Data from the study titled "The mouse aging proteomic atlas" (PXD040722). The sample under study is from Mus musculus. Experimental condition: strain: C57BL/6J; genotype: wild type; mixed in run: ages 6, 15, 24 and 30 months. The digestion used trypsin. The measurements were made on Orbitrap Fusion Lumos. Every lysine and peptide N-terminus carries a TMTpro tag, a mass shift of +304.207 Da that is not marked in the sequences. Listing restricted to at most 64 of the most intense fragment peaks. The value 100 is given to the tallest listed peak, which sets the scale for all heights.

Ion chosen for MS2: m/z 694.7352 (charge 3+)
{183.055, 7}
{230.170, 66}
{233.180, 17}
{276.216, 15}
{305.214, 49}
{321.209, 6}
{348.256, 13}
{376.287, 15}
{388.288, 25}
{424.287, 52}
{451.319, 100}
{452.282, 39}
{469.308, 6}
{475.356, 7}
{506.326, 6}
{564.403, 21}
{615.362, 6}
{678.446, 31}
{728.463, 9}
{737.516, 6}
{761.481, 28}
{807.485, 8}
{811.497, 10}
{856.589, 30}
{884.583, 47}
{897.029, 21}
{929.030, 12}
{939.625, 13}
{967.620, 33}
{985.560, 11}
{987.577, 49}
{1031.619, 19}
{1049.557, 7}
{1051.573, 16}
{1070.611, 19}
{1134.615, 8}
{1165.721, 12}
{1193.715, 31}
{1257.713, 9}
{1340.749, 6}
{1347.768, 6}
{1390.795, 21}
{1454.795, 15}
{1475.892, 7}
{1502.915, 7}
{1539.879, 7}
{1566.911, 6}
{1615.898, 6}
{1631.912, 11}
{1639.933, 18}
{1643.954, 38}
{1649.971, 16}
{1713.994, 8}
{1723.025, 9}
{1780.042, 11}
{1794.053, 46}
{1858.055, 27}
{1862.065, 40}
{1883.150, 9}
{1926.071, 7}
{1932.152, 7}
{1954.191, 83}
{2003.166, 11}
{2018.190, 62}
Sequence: FKM[+15.9949]PEM[+15.9949]NIK [confident, 99%]
Modified residues: oxidation on M3 and oxidation on M6 | Calculated monoisotopic mass: 2081.1835 Da | Matched intensity: 43% | Backbone bonds with an ion: 7 of 8 | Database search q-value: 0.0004 | Source protein: AHNAK nucleoprotein (Ahnak, E9Q616) | Taxon: Mus musculus
Annotated peaks:
{183.055, 7} unknown
{230.170, 66} unknown
{233.180, 17} unknown
{276.216, 15} unknown
{305.214, 49} tag ion
{321.209, 6} unknown
{348.256, 13} unknown
{376.287, 15} unknown
{388.288, 25} unknown
{424.287, 52} a1
{451.319, 100} y1
{452.282, 39} b1
{469.308, 6} unknown
{475.356, 7} unknown
{506.326, 6} unknown
{564.403, 21} y2
{615.362, 6} unknown
{678.446, 31} y3
{728.463, 9} unknown
{737.516, 6} unknown
{761.481, 28} y4-CH4SO
{807.485, 8} unknown
{811.497, 10} unknown
{856.589, 30} a2
{884.583, 47} b2
{897.029, 21} unknown
{929.030, 12} unknown
{939.625, 13} unknown
{967.620, 33} b3-CH4SO
{985.560, 11} unknown
{987.577, 49} y6-CH4SO
{1031.619, 19} b3
{1049.557, 7} unknown
{1051.573, 16} y6
{1070.611, 19} unknown
{1134.615, 8} y7-CH4SO
{1165.721, 12} unknown
{1193.715, 31} b5-CH4SO
{1257.713, 9} b5
{1340.749, 6} b6-CH4SO
{1347.768, 6} unknown
{1390.795, 21} unknown
{1454.795, 15} b7-CH4SO
{1475.892, 7} unknown
{1502.915, 7} unknown
{1539.879, 7} unknown
{1566.911, 6} y8-CH4SO
{1615.898, 6} unknown
{1631.912, 11} unknown
{1639.933, 18} unknown
{1643.954, 38} unknown
{1649.971, 16} unknown
{1713.994, 8} unknown
{1723.025, 9} unknown
{1780.042, 11} unknown
{1794.053, 46} unknown
{1858.055, 27} unknown
{1862.065, 40} unknown
{1883.150, 9} unknown
{1926.071, 7} unknown
{1932.152, 7} unknown
{1954.191, 83} unknown
{2003.166, 11} unknown
{2018.190, 62} unknown